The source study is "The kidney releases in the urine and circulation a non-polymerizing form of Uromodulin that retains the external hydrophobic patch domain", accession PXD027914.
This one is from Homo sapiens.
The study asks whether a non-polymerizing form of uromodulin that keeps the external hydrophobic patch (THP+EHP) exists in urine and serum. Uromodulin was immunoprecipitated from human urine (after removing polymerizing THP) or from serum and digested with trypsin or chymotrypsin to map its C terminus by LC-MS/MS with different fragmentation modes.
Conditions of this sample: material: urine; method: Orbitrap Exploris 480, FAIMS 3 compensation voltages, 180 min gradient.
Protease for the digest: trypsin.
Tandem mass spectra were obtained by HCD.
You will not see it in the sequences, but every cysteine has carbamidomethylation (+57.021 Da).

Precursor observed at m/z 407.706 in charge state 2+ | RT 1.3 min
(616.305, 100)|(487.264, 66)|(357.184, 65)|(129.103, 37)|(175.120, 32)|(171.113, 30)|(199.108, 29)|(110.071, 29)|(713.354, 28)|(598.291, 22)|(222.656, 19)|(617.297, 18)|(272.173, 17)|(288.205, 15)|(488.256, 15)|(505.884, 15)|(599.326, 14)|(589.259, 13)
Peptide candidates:
1) TPETNPR [near certain]
Modified residues: none; Chemical formula: C33H55N11O13; Explained intensity: 69%; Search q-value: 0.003; Source protein: Plasminogen (PLG, P00747); Position in protein: 517-523; Protein's organism: Homo sapiens; Peptide ends: one end was not made by the enzyme; Residues the ladder does not order: T4-N5
Fragment ions: 616.305 = y5, 487.264 = y4, 357.184 = y6(2+), 175.120 = y1, 171.113 = a2, 199.108 = b2, 713.354 = y6, 598.291 = y5-18, 272.173 = y2